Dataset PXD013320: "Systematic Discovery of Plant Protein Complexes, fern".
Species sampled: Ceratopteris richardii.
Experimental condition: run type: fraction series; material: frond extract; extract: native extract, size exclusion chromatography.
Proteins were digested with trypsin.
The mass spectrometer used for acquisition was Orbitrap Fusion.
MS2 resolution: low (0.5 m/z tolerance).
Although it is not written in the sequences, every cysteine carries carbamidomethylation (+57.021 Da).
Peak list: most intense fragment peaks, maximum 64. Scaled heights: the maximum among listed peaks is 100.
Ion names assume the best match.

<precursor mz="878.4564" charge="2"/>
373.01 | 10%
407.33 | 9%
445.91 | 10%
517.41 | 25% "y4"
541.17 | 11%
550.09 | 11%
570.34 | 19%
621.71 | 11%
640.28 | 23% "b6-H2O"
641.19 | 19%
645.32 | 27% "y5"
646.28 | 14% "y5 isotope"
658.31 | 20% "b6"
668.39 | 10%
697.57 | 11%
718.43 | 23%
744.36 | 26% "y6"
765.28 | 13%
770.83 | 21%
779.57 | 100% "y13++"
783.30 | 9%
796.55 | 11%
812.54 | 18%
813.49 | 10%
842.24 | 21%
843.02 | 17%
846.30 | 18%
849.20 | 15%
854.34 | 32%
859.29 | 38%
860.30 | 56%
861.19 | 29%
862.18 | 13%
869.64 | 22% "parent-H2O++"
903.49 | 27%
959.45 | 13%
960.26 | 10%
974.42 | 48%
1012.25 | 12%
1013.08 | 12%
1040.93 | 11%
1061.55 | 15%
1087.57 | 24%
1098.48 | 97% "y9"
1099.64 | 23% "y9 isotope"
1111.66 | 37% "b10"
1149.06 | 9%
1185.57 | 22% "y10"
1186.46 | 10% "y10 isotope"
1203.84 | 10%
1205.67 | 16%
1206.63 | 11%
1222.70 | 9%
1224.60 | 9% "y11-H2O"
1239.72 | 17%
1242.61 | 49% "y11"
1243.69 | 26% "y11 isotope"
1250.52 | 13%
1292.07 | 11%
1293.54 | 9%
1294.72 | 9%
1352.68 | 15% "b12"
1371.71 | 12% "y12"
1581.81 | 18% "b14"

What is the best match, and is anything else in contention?
VVWEGSPEQVQLTQR
Confidence: 99%

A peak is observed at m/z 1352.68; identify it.
The identity of the m/z 1352.68 peak is b12: the first 12 residues (VVWEGSPEQVQL), charge 1+.

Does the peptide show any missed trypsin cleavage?
Count: 0.

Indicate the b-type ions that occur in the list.
b6, b10, b12 and b14.